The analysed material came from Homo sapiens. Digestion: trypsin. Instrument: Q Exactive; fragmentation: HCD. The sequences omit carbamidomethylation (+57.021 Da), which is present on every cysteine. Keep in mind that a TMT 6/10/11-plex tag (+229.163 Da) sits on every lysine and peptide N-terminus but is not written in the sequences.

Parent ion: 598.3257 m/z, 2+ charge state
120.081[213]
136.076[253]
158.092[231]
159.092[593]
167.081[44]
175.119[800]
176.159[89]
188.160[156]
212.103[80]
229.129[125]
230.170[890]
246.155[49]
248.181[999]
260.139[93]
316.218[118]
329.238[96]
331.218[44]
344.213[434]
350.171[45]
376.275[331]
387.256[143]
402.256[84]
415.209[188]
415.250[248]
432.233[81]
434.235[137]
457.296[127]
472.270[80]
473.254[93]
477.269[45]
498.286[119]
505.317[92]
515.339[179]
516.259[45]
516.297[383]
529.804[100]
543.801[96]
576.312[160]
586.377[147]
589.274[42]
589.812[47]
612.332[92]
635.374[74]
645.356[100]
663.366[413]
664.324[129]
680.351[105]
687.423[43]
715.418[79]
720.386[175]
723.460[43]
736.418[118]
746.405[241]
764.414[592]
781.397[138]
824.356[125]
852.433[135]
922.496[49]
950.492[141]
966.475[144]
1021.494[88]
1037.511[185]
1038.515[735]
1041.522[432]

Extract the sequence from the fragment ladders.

Precursor m/z = 598.3257, charge = 2+, neutral mass = 1194.637 Da.

Starting from water plus a proton (19.018), the y series reads from the C-terminus:
y1 175.119: +156.101 = R
y2 246.155: +71.036 = A
y3 432.233: +186.078 = W
y5 680.351: +248.118 = a gap that may be F + T (this step gives no order)
y6 781.397: +101.046 = T
y7 852.433: +71.036 = A
The whole peptide (MH+) lies 343.21 above the last y ion, matching N with the terminal +229.16

b ladder (N-terminus first), start = proton (1.007):
b1 344.213: +343.206 = N with the terminal +229.16
b2 415.250: +71.037 = A
b3 516.297: +101.047 = T
b4 663.366: +147.069 = F
b5 764.414: +101.048 = T
b6 950.492: +186.078 = W
Taking water and the last b ion from MH+ leaves 227.14 = a gap that may be A + R, or L/I + N, or Q + V (this step gives no order)

Result: NATFTWAR, 1194.635 Da (calculated).

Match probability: 99%
Fragment matches:
- y1, 175.119
- y2, 246.155
- y3, 432.233
- y5, 680.351
- y6, 781.397
- y7, 852.433
- b1, 344.213
- b2, 415.250
- b3, 516.297
- b4, 663.366
- b5, 764.414
- b6, 950.492
- y1-NH3, 158.092
- y2-NH3, 229.129
- y3-NH3, 415.209
- y4-NH3, 516.259
- b3-H2O, 498.286
- b4-H2O, 645.356
- b5-H2O, 746.405
- a1, 316.218
- a2, 387.256
- a4, 635.374
- a5, 736.418
- a6, 922.496
- prec-NH3++, 589.812
- int TFT, 350.171
- imm(F), 120.081
- imm(W), 159.092
- tag ion, 230.170